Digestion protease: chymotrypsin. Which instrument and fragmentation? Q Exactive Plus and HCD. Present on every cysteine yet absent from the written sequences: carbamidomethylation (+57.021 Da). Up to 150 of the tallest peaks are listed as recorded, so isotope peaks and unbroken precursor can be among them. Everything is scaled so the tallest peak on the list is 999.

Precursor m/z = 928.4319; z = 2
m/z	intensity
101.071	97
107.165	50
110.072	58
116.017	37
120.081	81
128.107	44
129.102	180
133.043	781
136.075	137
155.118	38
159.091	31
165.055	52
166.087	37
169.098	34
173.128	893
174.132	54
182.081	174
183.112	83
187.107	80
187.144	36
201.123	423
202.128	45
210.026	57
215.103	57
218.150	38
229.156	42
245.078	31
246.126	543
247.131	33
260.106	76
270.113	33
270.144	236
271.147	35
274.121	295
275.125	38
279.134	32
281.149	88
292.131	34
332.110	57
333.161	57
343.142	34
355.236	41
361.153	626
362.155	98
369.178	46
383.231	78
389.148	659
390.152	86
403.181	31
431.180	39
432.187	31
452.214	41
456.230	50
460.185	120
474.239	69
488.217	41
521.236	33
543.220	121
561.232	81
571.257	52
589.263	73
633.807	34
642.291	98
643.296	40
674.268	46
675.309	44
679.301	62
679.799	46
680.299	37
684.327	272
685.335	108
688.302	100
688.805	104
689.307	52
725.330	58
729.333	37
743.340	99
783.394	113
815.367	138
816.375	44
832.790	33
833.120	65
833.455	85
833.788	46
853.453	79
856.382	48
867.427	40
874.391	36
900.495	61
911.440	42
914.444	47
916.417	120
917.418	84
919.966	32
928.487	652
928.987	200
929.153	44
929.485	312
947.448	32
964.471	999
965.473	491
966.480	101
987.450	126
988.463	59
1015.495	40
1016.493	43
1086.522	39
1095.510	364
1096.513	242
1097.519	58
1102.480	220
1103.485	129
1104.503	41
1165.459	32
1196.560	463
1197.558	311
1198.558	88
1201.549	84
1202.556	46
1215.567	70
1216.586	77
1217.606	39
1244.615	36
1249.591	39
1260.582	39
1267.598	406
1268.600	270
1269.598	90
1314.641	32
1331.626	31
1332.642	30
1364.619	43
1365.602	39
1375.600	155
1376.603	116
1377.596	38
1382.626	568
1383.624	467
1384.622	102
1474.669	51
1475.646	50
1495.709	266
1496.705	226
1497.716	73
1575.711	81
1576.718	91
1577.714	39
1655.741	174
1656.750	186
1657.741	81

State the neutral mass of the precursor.
The calculation (m/z − 1.00728) × 2 returns 1854.849 Da.

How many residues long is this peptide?
Its length is 16 residues.

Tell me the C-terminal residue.
It is tyrosine (Y).

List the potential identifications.
TVCLDATMPRVSEDVY, confident

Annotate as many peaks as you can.
imm C(cam) at 133.043, imm Y at 136.075, int VS-H2O at 169.098, a2 at 173.128, a2 isotope at 174.132, y1 at 182.081, b2-H2O at 183.112, int VS at 187.107, b2 at 201.123, b2 isotope at 202.128, int DV at 215.103, int ED at 245.078, int CL-CO at 246.126, int CL-CO isotope at 247.131, int VC at 260.106, int CL at 274.121, int CL isotope at 275.125, y2 at 281.149, int SED at 332.110, a3 at 333.161, b3-H2O at 343.142, b3 at 361.153, b3 isotope at 362.155, int CLD at 389.148, int CLD isotope at 390.152, int VSED at 431.180, b4-H2O at 456.230, int CLDA at 460.185, b4 at 474.239, int VCLD at 488.217, b5-H2O at 571.257, b5 at 589.263, b6-H2O at 642.291, b6-H2O isotope at 643.296, int PRVSED at 684.327, int PRVSED isotope at 685.335, b7-H2O at 743.340, y7 at 867.427, y8-NH3 at 947.448, y8 at 964.471, y8 isotope at 965.473, y8 2nd isotope at 966.480, y9 at 1095.510, y9 isotope at 1096.513, y9 2nd isotope at 1097.519, y10 at 1196.560, y10 isotope at 1197.558, y10 2nd isotope at 1198.558, b11 at 1244.615, y11-H2O at 1249.591, y11 at 1267.598, y11 isotope at 1268.600, y11 2nd isotope at 1269.598, y12-H2O at 1364.619, y12-NH3 at 1365.602, y12 at 1382.626, y12 isotope at 1383.624, y12 2nd isotope at 1384.622, y13 at 1495.709, y13 isotope at 1496.705, y13 2nd isotope at 1497.716, b14 at 1575.711, b14 isotope at 1576.718, b14 2nd isotope at 1577.714, y14 at 1655.741, y14 isotope at 1656.750, y14 2nd isotope at 1657.741

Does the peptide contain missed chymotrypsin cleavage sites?
1, on the C-terminal side of L4.

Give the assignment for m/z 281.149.
That peak, m/z 281.149, is y2: the last 2 residues (VY), charge 1+.

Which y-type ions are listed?
y1, y2, y7, y8, y9, y10, y11, y12, y13 and y14.

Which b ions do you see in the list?
b2, b3, b4, b5, b11 and b14.